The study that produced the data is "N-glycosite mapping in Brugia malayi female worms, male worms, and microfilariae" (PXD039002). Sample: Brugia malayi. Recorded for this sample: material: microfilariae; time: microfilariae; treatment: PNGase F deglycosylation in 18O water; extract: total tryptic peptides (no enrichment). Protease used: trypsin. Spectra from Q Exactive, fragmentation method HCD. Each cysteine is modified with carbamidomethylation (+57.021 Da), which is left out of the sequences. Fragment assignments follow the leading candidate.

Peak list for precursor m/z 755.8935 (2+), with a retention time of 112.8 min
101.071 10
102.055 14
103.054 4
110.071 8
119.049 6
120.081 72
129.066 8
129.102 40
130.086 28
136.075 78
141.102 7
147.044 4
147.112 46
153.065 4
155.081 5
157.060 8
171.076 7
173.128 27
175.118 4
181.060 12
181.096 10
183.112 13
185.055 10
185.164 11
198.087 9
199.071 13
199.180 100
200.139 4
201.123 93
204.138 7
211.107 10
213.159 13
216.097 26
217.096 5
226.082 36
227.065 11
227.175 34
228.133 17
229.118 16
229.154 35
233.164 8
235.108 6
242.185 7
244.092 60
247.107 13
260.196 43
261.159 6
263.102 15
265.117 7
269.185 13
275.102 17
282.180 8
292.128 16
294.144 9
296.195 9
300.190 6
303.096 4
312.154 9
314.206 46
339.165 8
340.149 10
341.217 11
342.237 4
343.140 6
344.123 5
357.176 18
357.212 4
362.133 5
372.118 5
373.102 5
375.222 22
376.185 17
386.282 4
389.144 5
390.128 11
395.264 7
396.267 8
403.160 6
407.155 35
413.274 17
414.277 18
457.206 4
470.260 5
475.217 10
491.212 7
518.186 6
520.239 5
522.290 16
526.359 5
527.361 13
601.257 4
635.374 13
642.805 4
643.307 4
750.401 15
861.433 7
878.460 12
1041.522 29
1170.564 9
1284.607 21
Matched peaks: 147.112 is y1 +K | 260.196 is y2 +L | 375.222 is y3 +D | 522.290 is y4 +F | 635.374 is y5 +L | 750.401 is y6 +D | 878.460 is y7 +Q | 1041.522 is y8 +Y | 1170.564 is y9 +E | 1284.607 is y10 +N | 642.805 is y10(2+) | 227.175 is b2 +LL | 341.217 is b3 +N | 470.260 is b4 +E | 129.102 is y1-18 | 130.086 is y1-17 | 242.185 is y2-18 | 357.212 is y3-18 | 861.433 is y7-17 | 199.180 is a2 | 339.165 is int. LNE-18 | 357.176 is int. LNE | 376.185 is int. DLF | 389.144 is int. NEY-18 | 407.155 is int. NEY | 491.212 is int. DLFD | 520.239 is int. LNEY | 101.071 is imm. Q | 102.055 is imm. E | 120.081 is imm. F | 136.075 is imm. Y | 643.307 is y10(2+) isotope
Peptide call: LLNEYQDLFDLK
Reliability: 0.99
Formula: C70H107N15O22; Mass error: +0.6 ppm; Explained intensity: 47%; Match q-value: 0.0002; Source protein: BMA-LMN-1, isoform c (Bma-lmn-1, A0A1I9G628); Protein positions: 376-387; Neutral mass: 1509.772 Da; Order not fixed by the main ion series: none